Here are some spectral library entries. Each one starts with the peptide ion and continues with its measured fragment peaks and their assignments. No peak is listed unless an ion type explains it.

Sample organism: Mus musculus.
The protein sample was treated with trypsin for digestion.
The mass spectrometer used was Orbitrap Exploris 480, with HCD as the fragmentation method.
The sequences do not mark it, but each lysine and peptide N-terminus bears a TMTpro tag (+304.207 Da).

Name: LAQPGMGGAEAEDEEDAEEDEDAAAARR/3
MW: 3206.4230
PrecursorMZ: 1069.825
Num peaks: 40
175.120 470 y1
201.089 93 AE internal
305.217 138 tag ion
308.191 627 y6++
365.704 81 y7++
390.306 140 a1
418.302 407 b1
430.226 427 y8++
456.272 73 y4-NH3
473.298 56 y4
487.741 95 y9++
489.340 390 b2
527.310 69 y5-NH3
552.263 73 y10++
589.405 140 a3
598.347 128 y6-NH3
615.374 523 y6
617.400 999 b3
652.303 475 y12++
709.816 72 y13++
713.376 63 y7-NH3
730.402 71 y7
771.476 134 b5
838.860 192 y15++
839.362 253 y15++ isotope
841.435 62 y8-H2O
842.422 62 y8-NH3
859.445 249 y8
896.375 56 y16++
896.879 70 y16++ isotope
902.516 119 b6
957.446 84 y9-NH3
974.472 70 y9
996.415 84 y18++
1064.155 63 prec-NH3+++
1086.493 89 y10-NH3
1216.644 68 b10
1286.581 93 y12-NH3
1296.037 180 y25++
1303.598 201 y12
Certainty: 99%